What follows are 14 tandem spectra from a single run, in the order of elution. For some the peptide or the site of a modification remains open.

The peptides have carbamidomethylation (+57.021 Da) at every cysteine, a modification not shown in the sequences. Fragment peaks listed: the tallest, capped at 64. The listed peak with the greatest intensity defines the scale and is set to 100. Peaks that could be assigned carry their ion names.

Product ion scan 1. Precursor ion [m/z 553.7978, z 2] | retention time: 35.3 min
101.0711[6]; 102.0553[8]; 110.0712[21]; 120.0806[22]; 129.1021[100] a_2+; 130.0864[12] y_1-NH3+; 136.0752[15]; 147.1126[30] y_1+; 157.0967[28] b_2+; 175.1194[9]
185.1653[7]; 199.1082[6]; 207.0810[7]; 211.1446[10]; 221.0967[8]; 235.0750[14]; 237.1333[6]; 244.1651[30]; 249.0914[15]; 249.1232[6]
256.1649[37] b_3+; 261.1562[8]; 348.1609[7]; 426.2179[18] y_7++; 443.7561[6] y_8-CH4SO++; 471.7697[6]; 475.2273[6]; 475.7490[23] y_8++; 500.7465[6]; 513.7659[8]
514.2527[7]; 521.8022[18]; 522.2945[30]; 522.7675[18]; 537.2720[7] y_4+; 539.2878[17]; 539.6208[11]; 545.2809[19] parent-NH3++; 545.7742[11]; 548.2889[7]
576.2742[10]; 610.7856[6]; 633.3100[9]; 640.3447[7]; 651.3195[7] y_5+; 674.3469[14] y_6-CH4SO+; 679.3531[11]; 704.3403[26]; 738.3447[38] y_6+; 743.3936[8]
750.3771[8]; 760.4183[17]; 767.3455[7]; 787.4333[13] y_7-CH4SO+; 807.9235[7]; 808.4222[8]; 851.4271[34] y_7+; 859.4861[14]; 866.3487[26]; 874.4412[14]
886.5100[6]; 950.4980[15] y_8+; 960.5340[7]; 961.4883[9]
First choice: GVVLSNKM(+15.99)DK (almost certain, 99%)

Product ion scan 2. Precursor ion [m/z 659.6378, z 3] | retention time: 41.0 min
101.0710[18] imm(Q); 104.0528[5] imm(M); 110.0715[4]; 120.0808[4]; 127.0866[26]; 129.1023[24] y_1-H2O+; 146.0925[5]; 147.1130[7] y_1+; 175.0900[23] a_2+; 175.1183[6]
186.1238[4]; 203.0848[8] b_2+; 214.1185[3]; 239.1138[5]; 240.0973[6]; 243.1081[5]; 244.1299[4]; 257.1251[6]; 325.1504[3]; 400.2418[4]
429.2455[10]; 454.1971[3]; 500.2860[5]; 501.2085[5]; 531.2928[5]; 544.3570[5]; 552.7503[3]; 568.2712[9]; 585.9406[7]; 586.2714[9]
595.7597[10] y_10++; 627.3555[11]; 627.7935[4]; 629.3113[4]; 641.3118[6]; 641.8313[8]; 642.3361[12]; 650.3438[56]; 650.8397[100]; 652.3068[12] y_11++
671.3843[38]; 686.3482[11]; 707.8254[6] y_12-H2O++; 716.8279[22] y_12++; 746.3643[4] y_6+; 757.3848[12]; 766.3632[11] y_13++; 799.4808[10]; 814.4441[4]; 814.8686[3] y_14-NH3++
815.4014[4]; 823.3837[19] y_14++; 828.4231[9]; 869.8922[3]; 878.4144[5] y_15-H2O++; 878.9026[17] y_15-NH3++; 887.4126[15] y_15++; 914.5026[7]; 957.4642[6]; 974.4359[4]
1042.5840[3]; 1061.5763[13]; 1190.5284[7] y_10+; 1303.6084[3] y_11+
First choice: AMQNVELSENNGCRPEK with an M+1 precursor (almost certain, 99%)

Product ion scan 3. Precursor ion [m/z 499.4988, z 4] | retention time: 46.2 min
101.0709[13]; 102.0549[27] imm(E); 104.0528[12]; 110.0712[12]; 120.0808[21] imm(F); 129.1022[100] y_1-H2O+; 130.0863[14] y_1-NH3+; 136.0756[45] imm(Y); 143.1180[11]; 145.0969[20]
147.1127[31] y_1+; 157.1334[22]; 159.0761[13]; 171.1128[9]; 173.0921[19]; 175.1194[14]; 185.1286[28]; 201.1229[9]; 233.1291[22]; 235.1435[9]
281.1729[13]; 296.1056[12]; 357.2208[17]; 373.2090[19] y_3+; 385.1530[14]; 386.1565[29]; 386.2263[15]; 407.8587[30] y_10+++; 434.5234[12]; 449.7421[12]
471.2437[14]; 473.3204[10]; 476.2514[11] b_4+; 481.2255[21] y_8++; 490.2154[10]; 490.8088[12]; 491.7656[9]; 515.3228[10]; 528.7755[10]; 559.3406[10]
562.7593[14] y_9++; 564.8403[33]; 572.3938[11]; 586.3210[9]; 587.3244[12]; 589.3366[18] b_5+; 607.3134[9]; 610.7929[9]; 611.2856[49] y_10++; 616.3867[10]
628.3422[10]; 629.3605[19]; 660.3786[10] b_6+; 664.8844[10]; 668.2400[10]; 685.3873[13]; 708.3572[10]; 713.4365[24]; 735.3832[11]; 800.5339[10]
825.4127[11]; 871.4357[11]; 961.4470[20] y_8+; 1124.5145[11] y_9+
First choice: AKEFIANPYN(+0.98)DETKPEK (highly likely, 95%)

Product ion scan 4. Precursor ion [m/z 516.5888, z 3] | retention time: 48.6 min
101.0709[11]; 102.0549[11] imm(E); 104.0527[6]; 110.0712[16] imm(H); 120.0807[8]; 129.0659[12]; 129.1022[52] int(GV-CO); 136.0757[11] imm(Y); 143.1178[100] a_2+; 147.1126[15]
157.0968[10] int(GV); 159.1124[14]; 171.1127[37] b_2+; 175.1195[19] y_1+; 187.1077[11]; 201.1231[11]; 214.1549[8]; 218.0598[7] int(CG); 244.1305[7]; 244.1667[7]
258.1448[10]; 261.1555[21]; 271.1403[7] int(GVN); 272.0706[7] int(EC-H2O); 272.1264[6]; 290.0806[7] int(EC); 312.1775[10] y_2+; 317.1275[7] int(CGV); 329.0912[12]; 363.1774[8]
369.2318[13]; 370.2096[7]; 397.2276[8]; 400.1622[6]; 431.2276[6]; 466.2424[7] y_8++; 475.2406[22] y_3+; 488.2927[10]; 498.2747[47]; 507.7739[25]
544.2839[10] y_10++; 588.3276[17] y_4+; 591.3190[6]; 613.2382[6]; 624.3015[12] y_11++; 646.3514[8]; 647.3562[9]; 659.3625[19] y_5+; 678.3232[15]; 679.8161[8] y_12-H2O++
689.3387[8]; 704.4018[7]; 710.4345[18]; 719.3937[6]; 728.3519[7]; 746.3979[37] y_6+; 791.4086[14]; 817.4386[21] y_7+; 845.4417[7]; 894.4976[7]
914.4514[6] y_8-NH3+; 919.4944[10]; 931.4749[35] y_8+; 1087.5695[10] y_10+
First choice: AVECGVNASALYHR with an M+1 precursor (almost certain, 99%)

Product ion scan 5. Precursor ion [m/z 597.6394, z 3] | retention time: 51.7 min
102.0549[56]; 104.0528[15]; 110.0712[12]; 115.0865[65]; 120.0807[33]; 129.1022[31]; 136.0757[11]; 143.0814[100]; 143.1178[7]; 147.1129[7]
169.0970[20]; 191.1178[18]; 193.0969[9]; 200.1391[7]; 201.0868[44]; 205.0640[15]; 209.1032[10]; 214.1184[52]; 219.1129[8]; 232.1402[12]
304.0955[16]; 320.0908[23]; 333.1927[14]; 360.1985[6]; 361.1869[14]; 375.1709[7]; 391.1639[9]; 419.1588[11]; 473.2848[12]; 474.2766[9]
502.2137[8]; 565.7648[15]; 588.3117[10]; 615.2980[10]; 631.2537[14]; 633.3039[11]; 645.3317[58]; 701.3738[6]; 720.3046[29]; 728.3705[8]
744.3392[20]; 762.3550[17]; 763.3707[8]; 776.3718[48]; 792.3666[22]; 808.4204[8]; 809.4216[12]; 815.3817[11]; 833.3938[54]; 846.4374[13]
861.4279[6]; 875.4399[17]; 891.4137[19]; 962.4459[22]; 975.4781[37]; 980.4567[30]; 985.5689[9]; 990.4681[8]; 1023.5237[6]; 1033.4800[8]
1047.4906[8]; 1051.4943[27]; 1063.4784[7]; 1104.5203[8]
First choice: none found

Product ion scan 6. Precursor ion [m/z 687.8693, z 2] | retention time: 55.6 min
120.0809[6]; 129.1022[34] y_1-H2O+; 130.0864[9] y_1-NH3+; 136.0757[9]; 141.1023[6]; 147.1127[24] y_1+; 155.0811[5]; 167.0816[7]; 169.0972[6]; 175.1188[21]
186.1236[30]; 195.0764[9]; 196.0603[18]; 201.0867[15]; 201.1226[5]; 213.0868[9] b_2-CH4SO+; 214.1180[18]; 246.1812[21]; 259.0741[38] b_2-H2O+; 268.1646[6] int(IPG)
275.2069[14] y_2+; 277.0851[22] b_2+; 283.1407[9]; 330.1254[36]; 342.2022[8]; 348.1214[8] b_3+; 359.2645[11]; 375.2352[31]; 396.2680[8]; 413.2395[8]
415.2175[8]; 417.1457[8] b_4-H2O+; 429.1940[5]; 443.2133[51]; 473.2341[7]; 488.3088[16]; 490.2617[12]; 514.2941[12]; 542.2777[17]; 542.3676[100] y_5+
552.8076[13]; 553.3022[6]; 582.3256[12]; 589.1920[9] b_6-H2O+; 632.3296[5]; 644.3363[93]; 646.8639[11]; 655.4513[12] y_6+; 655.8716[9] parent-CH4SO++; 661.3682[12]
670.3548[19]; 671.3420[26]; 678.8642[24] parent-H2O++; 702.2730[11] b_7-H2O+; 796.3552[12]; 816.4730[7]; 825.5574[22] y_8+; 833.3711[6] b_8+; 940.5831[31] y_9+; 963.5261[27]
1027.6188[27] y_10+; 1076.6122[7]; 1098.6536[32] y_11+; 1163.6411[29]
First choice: EM(+15.99)ASN(+0.98)GLIPGIKK (almost certain, 99%)

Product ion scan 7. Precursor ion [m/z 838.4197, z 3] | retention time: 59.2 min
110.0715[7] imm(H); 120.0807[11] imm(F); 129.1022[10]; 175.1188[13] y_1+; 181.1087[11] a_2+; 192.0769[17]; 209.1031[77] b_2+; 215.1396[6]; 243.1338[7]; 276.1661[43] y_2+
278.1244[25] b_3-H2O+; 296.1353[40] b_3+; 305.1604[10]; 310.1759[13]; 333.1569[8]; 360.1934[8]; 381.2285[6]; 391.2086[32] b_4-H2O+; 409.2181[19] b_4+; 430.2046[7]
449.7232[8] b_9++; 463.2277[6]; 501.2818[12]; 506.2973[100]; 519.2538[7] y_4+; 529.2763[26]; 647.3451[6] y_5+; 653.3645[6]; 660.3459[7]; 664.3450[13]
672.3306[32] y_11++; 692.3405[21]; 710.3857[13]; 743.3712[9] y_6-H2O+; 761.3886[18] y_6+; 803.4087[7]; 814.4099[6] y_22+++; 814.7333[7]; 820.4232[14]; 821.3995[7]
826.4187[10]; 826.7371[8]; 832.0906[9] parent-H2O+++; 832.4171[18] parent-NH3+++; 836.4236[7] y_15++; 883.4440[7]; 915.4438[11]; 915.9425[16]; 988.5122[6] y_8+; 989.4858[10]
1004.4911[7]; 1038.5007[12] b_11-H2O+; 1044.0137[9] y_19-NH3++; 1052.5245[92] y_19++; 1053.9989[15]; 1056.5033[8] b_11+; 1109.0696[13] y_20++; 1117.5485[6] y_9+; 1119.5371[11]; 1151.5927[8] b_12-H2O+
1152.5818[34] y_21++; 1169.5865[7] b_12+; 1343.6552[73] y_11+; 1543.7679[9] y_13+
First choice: AHSLPSTFGASLPEENINKQDTR with an M+1 precursor (almost certain, 99%)

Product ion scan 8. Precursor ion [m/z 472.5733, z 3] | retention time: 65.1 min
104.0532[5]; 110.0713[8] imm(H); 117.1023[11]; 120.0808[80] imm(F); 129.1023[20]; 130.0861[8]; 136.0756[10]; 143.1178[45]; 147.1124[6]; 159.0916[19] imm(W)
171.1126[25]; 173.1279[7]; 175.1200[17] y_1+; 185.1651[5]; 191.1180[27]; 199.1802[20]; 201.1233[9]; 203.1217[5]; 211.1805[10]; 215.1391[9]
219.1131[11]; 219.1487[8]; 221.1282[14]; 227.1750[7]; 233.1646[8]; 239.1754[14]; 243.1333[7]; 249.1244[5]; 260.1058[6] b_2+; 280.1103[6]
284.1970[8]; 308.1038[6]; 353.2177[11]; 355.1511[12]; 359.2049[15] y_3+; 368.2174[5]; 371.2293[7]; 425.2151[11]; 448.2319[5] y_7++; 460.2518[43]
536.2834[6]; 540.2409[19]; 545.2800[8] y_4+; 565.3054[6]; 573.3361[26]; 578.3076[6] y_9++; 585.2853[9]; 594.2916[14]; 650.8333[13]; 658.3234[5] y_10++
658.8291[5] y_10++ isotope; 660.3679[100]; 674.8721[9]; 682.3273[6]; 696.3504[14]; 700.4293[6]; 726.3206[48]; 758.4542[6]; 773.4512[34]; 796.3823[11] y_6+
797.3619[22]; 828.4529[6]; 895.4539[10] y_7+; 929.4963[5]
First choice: VCFIVNHWPSR with an M+1 precursor (highly likely, 90%)

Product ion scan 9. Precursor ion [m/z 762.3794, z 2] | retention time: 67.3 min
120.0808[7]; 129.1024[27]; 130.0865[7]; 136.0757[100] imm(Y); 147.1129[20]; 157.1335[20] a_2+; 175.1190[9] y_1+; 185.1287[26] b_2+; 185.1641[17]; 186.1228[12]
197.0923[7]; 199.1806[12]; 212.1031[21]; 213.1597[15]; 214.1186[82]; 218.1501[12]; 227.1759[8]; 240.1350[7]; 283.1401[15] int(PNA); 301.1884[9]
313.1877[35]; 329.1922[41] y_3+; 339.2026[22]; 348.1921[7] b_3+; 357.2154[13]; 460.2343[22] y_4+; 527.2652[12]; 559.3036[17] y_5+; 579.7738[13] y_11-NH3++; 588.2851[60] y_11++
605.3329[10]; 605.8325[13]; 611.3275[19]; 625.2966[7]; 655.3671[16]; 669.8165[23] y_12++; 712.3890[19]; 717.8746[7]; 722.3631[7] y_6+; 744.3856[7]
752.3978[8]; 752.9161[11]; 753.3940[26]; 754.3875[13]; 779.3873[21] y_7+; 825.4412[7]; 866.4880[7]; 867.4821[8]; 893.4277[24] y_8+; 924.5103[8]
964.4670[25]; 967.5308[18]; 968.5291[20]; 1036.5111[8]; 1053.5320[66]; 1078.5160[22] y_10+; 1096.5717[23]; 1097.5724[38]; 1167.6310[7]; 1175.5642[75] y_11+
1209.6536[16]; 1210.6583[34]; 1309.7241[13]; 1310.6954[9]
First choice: ALYPNANGYVMPGR with an M+1 precursor (almost certain, 99%)

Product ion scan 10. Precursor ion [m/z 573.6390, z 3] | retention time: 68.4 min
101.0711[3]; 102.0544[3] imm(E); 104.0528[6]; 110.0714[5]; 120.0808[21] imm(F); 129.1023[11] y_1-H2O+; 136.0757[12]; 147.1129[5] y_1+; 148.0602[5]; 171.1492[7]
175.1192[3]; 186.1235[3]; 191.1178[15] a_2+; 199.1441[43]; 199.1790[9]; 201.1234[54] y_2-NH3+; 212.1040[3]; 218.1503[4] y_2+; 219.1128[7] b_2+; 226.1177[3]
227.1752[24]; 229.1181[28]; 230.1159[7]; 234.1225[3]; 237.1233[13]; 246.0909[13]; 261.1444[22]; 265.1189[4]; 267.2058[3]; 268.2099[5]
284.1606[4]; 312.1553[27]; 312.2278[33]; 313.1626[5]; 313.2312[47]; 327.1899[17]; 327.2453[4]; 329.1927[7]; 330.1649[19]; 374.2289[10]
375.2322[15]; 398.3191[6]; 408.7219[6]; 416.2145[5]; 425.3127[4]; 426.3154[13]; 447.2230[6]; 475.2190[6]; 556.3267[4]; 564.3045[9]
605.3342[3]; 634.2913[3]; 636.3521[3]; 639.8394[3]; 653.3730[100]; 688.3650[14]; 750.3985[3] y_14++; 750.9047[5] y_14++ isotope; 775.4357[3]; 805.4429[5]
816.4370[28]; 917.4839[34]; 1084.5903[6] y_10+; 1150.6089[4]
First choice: AFTGKEPEEALDVIAK with an M+1 precursor (less likely, 35%)

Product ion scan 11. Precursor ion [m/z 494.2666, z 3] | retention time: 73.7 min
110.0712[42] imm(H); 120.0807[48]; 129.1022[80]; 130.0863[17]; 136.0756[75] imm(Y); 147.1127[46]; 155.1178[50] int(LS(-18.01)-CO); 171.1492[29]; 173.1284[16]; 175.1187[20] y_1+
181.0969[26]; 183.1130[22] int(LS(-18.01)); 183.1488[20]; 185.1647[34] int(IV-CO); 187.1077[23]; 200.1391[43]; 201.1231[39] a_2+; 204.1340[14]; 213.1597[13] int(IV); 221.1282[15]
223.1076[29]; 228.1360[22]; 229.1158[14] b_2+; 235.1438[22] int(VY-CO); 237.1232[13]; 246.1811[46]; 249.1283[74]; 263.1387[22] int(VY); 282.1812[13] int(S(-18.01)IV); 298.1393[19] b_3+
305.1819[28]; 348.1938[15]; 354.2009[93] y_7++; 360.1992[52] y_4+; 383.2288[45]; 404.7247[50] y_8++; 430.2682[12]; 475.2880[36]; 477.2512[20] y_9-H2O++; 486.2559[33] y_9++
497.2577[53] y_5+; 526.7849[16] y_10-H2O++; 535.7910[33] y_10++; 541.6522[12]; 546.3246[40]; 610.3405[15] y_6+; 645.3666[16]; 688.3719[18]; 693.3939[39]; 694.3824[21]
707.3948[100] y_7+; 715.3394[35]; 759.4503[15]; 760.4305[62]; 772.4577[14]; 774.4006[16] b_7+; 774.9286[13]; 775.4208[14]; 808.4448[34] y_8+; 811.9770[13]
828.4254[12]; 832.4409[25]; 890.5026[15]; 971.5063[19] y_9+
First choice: DLS(-18.01)IVYTPLHGAGR (more likely than not, 70%); or D(-18.01)LSIVYTPLHGAGR (less likely, 15%)

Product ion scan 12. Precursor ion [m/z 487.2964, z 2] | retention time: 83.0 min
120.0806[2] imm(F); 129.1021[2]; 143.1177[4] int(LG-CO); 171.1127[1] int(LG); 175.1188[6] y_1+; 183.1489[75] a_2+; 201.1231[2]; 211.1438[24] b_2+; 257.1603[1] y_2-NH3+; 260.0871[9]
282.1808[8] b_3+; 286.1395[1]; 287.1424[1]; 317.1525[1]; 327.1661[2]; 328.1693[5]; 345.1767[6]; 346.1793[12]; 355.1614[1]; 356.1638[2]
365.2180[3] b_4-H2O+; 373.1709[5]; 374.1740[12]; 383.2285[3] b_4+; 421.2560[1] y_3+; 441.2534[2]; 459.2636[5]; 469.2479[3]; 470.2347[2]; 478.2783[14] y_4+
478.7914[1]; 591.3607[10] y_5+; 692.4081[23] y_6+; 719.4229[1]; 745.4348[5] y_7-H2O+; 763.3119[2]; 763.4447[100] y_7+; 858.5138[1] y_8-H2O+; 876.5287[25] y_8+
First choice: PIATLGFVR (almost certain, 99%)

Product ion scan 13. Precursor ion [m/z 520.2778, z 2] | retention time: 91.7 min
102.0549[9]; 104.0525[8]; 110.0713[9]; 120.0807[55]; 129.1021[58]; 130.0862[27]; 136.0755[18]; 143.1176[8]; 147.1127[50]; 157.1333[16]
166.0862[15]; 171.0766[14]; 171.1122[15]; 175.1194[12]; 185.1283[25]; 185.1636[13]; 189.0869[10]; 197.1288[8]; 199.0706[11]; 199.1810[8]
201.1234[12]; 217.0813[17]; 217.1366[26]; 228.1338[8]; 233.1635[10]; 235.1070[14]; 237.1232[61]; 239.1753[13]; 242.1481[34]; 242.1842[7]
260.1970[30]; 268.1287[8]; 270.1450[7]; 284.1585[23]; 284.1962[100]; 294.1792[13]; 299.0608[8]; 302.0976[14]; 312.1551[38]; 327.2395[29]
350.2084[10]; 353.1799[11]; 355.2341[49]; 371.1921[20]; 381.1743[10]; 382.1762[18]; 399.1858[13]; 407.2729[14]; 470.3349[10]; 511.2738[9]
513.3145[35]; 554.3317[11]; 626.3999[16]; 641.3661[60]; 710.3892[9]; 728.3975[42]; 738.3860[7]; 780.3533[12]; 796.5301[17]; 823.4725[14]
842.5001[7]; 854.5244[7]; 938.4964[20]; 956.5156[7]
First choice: none found

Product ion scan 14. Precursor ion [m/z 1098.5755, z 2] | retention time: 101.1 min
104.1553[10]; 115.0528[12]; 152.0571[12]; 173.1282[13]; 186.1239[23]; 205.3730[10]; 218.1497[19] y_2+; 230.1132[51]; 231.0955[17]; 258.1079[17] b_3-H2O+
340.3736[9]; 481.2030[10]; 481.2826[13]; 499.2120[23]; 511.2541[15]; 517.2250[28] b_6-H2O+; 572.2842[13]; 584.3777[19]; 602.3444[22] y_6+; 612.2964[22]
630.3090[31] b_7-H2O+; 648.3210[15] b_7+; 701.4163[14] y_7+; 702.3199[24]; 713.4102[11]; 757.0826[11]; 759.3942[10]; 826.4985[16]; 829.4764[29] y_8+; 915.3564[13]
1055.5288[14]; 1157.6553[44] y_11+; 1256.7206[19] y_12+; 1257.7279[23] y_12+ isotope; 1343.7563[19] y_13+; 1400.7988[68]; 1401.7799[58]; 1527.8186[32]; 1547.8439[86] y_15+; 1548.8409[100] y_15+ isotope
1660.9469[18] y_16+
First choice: TSSTGTIFGSVTNIQVAEALAK with an M+1 precursor (highly likely, 90%)

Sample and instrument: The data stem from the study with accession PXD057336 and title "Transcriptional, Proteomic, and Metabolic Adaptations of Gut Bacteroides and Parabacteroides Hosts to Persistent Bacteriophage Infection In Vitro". Enzyme used for proteolysis: trypsin. Fragmentation by HCD; spectra measured on Orbitrap Exploris 480.